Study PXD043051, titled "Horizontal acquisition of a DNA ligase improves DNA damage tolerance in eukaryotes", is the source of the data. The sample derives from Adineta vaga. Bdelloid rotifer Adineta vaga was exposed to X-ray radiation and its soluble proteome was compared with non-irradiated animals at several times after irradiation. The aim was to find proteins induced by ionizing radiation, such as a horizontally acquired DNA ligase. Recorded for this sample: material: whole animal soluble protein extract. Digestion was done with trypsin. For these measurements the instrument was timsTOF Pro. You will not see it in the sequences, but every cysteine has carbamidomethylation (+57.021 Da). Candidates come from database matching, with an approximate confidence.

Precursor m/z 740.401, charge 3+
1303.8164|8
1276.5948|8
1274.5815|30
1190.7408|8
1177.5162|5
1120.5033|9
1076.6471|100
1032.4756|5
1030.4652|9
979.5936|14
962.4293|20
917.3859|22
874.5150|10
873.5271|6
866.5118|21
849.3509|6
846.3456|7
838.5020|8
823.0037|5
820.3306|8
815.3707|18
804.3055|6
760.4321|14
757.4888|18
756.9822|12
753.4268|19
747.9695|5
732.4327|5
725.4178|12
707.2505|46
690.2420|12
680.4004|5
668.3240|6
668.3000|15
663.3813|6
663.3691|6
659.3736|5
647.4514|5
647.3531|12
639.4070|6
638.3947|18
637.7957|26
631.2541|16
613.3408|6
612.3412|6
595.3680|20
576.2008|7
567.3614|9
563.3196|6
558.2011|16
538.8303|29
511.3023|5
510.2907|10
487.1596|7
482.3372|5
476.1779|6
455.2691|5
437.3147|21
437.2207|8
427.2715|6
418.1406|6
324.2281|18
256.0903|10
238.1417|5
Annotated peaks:
mz,ion
567.3614,y5
638.3947,y6 +A
753.4268,y7 +D
866.5118,y8 +L
979.5936,y9 +I
1076.6471,y10 +P
538.8303,y10++
595.3680,y11++ +L
756.9822,y14++ +PLI
663.3813,y19+++
418.1406,b4
576.2008,b6 +SA
707.2505,b7 +M
804.3055,b8 +P
917.3859,b9 +L
1030.4652,b10 +I
747.9695,y14-H2O++
487.1596,b5-H2O
558.2011,b6-H2O
324.2281,internal-PLI
437.3147,internal-PLIL
455.2691,internal-MPLI
510.2907,internal-PILDA
647.3531,internal-PILDAH
647.4514,internal-PLILPI
757.4888,y14++ 13C
Likeliest peptide: ACEGSAMPLILPILDAHILGK
Reliability: secure
Calculated mass: 2218.1854 Da | Share of listed intensity explained: 57% | Bond coverage: 13 of 20 | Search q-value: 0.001 | Neutral mass: 2218.181 Da